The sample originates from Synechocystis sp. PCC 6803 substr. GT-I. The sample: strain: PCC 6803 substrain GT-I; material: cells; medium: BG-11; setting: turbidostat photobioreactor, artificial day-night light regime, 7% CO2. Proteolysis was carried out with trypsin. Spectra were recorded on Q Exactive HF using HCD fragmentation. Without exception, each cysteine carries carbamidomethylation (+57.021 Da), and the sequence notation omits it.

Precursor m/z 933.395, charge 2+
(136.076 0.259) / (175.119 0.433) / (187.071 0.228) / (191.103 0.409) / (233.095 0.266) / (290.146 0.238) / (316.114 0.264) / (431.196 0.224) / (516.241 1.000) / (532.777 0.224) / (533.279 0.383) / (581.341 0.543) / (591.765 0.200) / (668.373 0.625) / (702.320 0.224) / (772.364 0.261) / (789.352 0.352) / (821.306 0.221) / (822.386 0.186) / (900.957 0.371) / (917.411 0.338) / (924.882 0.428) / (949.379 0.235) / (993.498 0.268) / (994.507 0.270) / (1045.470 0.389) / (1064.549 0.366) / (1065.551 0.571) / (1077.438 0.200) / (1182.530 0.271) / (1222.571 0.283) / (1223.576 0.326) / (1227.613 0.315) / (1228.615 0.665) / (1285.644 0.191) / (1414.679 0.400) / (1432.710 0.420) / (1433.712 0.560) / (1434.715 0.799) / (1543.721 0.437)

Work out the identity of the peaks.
{"175.119": "y1 +R", "290.146": "y2 +D", "516.241": "y4 +PE", "702.320": "y5 +W", "789.352": "y6 +S", "917.411": "y7 +Q", "1045.470": "y8 +Q", "1182.530": "y9 +H", "591.765": "y9^2", "949.379": "b7", "1077.438": "b8 +Q", "924.882": "p-17^2"}

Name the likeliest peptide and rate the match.
[-17.0265]-QWEQEHQQSWPEDR (prob. 99%)

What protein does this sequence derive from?
Sll1528 protein (sll1528, P74358), residues 953 to 966.

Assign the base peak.
That's y4 at m/z 516.241, in other words the last 4 residues (PEDR), charge 1+.

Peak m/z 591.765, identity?
Identity of m/z 591.765: y9^2 - the last 9 residues (HQQSWPEDR), charge 2+.

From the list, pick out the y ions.
y1, y2, y4, y5, y6, y7, y8 and y9.